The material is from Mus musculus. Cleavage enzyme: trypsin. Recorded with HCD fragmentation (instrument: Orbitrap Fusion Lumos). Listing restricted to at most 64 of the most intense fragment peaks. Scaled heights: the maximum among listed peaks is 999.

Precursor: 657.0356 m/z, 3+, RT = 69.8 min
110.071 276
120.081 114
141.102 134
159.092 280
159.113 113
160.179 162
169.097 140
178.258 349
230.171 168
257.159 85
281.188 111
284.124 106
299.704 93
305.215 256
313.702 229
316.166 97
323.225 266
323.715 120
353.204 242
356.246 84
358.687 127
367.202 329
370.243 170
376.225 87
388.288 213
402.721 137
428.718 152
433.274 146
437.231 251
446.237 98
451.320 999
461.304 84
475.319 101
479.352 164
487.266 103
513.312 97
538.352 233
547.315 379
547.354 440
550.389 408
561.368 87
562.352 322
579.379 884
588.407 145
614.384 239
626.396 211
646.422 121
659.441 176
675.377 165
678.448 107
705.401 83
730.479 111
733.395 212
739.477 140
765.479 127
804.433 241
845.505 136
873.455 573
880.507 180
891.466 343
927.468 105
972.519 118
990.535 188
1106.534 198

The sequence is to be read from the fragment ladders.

The precursor has m/z 657.0356 and charge 3+, which gives a neutral mass of 1968.085 Da.

y series, C-terminal end first, starting from the mass of water plus a proton (19.018):
y1 451.320: +432.302 = K(+304.21)
y2 579.379: +128.059 = Q
y3 678.448: +99.069 = V
y4 765.479: +87.031 = S
y5 880.507: +115.028 = D
The last y ion falls 1088.59 short of MH+, which corresponds to unidentified residues

b ladder as read from the N-terminus, with a proton (1.007) as the base:
b1 433.274: +432.267 = Q with the terminal +304.21
b2 547.315: +114.041 = N
b3 733.395: +186.080 = W
b4 804.433: +71.038 = A
b5 891.466: +87.033 = S
b6 990.535: +99.069 = V

The complement of y 880.507 lies 99.06 from b 990.535: V

The assignment is (tmtpro)-QNWASVVDSVQK(tmtpro), and calculation gives its mass as 1968.093 Da.

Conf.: high
Fragment assignments:
451.320 y1
579.379 y2
873.455 b5-H2O
547.315 b2
891.466 b5
562.352 y2-NH3
159.092 imm. W
305.215 intact tag
804.433 b4
733.395 b3
990.535 b6
880.507 y5
433.274 b1
765.479 y4
972.519 b6-H2O
678.448 y3
561.368 y2-H2O
705.401 a3